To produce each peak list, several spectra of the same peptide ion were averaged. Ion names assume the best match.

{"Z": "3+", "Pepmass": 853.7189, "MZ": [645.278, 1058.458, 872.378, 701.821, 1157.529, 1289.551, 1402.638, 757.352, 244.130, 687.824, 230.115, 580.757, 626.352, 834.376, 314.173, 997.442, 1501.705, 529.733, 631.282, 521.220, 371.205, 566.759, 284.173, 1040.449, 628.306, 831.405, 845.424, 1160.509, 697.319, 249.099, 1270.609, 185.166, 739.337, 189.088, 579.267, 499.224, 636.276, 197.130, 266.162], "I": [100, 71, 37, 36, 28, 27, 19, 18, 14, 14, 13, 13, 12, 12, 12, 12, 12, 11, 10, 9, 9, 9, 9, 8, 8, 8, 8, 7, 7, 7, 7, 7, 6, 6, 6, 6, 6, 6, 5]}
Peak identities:
| m/z | ion |
|---|---|
| 284.173 | y(2) +HK |
| 371.205 | y(3) +S |
| 628.306 | y(5) +EQ |
| 757.352 | y(6) +E |
| 872.378 | y(7) +D |
| 1058.458 | y(8) +W |
| 529.733 | y(8)²⁺ |
| 1157.529 | y(9) +V |
| 579.267 | y(9)²⁺ |
| 1270.609 | y(10) +I |
| 189.088 | b(2) +TS |
| 697.319 | b(6) |
| 834.376 | b(7) +H |
| 997.442 | b(8) +Y |
| 499.224 | b(8)²⁺ |
| 1160.509 | b(9) +Y |
| 580.757 | b(9)²⁺ |
| 1289.551 | b(10) +E |
| 645.278 | b(10)²⁺ |
| 1402.638 | b(11) +I |
| 701.821 | b(11)²⁺ |
| 1501.705 | b(12) +V |
| 266.162 | y(2)-H2O |
| 739.337 | y(6)-H2O |
| 1040.449 | y(8)-H2O |
| 521.220 | y(8)-NH3²⁺ |
| 636.276 | b(10)-H2O²⁺ |
Leading candidate: TSEELHHYYEIVWDEEQSHK
Match confidence: confident
Backbone bonds with an ion: 13 of 19

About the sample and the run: The sample was obtained from Escherichia coli. Fragmentation | HCD.